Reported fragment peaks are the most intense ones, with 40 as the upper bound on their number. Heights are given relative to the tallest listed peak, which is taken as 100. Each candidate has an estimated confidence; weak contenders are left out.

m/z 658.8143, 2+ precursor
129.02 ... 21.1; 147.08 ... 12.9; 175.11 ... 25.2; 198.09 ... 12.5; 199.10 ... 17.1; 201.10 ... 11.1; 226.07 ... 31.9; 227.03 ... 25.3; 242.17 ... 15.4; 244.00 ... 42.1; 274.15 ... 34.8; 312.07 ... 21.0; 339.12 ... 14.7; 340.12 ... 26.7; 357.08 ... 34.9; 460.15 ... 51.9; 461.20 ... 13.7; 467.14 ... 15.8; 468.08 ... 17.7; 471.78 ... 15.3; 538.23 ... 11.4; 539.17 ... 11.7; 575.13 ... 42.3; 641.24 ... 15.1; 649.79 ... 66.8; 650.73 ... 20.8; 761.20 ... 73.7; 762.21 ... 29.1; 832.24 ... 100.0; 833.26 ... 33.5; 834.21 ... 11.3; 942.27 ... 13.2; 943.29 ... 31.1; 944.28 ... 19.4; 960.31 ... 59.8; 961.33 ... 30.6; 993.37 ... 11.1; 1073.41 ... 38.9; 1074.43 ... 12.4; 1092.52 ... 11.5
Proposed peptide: QDIQAWDGEVR
Est. probability: 99%
PTMs: none
Elemental formula: C56H85N17O20
Mass error: -1.2 ppm
Cleavages seen: 8 of 10
Neutral mass: 1315.614 Da
Order not shown by the fragments: Q1-D2, G8-E9
Annotated peaks:
| m/z | ion |
|---|---|
| 175.11 | y1 +R |
| 274.15 | y2 +V |
| 460.15 | y4 +GE |
| 575.13 | y5 +D |
| 761.20 | y6 +W |
| 832.24 | y7 +A |
| 960.31 | y8 +Q |
| 1073.41 | y9 +I |
| 244.00 | b2 +QD |
| 357.08 | b3 +I |
| 942.27 | y8-H2O |
| 943.29 | y8-NH3 |
| 471.78 | y8-H2O++ |
| 226.07 | b2-H2O |
| 339.12 | b3-H2O |
| 340.12 | b3-NH3 |
| 467.14 | b4-H2O |
| 468.08 | b4-NH3 |
| 538.23 | b5-H2O |
| 539.17 | b5-NH3 |
| 649.79 | parent-H2O++ |
| 461.20 | y4 13C |
| 762.21 | y6 13C |
| 833.26 | y7 13C |
| 944.28 | y8-NH3 13C |
| 961.33 | y8 13C |
| 1074.43 | y9 13C |

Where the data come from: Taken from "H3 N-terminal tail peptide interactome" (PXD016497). Organism of origin: Xenopus laevis. The sample: material: egg extract; extract: biotinylated H3.3 N-terminal tail peptide pull-down, streptavidin beads. The peptides come from proteins digested with trypsin. Acquired on Orbitrap Fusion with HCD. Fragment masses are of low resolution, good to about 0.5 m/z.